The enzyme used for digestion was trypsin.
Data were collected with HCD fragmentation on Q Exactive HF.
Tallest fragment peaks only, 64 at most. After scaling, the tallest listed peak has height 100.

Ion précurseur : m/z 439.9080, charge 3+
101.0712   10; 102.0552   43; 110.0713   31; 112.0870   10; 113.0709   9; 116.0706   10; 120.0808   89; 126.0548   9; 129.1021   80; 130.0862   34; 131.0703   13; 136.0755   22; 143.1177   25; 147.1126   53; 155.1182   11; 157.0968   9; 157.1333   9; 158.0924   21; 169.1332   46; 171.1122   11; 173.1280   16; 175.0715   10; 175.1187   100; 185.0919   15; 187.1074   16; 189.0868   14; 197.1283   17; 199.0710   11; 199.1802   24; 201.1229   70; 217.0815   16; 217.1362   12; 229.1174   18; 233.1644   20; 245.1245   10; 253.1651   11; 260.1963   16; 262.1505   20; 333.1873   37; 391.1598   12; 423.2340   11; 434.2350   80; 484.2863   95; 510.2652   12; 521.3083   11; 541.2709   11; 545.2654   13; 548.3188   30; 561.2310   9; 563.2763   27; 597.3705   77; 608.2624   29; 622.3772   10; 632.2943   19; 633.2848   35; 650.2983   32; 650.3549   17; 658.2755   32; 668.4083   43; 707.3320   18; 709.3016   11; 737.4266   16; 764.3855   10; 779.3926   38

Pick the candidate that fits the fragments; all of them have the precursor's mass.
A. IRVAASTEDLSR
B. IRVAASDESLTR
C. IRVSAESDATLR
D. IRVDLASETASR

IRVDLASETASR, candidate D. Matched ions (b and y): 2 for A, 1 for B, 1 for C and 8 for D.

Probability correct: 99%
Interpreted peaks:
immonium E 102.0552
immonium R-NH3 112.0870
y1-NH3 158.0924
y1 175.1187
y2-NH3 245.1245
b2-NH3 253.1651
y2 262.1505
y3 333.1873
y4 434.2350
b4 484.2863
y5-H2O 545.2654
y5 563.2763
b5 597.3705
y6-H2O 632.2943
y6-NH3 633.2848
b6 668.4083
b7-H2O 737.4266